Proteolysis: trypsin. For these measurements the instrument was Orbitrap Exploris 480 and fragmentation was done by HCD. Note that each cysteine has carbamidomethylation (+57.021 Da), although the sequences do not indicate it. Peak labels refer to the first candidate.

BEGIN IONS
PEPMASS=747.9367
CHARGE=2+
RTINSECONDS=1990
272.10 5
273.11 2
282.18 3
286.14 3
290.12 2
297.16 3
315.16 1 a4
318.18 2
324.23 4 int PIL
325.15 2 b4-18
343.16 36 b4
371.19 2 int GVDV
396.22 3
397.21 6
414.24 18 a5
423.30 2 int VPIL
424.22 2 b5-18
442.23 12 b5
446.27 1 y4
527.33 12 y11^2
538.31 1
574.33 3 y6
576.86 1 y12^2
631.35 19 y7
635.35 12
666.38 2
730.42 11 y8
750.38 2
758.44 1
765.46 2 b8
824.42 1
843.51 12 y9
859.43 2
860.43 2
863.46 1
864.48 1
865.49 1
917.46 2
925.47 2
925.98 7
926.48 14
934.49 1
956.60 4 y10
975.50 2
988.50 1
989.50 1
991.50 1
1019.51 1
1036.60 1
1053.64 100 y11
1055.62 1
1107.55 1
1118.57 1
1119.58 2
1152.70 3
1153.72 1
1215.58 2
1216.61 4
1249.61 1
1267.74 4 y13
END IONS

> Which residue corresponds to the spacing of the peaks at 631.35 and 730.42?
Taking the difference yields 99.07, in agreement with valine (V), residue mass 99.07.

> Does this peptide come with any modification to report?
Negative.

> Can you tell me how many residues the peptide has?
It contains 16 residues.

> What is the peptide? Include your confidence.
AGVDVPILVGGAALSR
Match probability: 99%

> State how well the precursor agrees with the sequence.
The error is +1.5 ppm relative to the theoretical m/z of 747.9356.

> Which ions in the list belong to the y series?
y4, y6, y7, y8, y9, y10, y11, y12 and y13.

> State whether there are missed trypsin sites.
The peptide contains none.